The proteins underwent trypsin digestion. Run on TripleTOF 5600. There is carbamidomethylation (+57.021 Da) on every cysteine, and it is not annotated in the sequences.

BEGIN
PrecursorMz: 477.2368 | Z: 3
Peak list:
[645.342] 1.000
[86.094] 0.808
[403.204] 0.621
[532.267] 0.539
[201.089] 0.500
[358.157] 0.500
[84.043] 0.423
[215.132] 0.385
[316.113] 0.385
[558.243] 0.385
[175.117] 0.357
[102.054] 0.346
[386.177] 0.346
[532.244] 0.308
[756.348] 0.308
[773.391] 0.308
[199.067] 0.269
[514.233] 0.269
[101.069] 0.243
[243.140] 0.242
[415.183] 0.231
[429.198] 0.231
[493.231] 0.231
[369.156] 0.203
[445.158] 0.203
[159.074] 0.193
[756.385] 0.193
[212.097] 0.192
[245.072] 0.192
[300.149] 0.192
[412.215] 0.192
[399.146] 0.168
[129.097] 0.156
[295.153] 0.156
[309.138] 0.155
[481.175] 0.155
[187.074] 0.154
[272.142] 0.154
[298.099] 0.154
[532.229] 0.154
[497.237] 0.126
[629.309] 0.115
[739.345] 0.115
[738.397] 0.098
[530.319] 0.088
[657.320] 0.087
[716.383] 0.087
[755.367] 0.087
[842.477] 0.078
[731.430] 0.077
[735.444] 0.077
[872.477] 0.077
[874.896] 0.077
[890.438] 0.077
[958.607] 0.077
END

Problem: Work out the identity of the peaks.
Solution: imm. E-H2O 84.043; imm. L/I 86.094; imm. E 102.054; y1 175.117; EDA internal 316.113; b3 358.157; y3-NH3 386.177; y3 403.204; DAEV internal 415.183; b4 429.198; EDAE internal 445.158; y4-H2O 514.233; y4 532.244; b5 558.243; y5 645.342; b6 657.320; y6-H2O 755.367; y6 773.391

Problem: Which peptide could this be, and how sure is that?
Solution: LEDAEVQLENNR (confidence 0.99)

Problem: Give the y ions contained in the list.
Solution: y1, y3, y4, y5 and y6.

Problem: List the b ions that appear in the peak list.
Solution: b3, b4, b5 and b6.

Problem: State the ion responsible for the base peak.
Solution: At m/z 645.342 the ion is y5, which denotes the last 5 residues (LENNR), charge 1+.